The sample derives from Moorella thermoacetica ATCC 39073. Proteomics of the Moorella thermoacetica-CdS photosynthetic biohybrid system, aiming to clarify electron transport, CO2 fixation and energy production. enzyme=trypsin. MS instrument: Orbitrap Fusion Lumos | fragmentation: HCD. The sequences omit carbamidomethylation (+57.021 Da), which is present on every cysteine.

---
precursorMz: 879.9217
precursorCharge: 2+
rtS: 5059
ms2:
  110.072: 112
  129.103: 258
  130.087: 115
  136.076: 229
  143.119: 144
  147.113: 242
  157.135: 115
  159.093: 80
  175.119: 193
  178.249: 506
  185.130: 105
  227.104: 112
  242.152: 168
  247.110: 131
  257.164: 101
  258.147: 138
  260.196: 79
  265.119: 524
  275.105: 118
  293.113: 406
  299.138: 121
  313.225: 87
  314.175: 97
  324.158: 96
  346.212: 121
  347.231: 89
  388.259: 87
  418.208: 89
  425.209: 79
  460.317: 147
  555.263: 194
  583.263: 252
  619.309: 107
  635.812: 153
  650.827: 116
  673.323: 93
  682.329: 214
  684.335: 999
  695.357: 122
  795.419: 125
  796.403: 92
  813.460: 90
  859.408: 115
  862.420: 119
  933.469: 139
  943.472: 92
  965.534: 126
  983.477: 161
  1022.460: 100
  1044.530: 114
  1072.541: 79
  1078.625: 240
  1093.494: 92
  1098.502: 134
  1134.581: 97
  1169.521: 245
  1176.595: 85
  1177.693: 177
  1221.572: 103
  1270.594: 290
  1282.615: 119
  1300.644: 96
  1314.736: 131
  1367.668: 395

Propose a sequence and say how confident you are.
EYVPPETFTWYAQK
Reliability: confident, 99%

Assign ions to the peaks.
129.103,y1-H2O
130.087,y1-NH3
136.076,imm. Y
147.113,y1
159.093,imm. W
257.164,y2-H2O
258.147,y2-NH3
265.119,a2
275.105,b2-H2O
293.113,b2
324.158,PPE internal
346.212,y3
635.812,y10^2
673.323,PPETFT internal
684.335,y11^2
695.357,y5
796.403,y6
943.472,y7
1044.530,y8
1270.594,y10
1367.668,y11

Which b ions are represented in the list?
b2.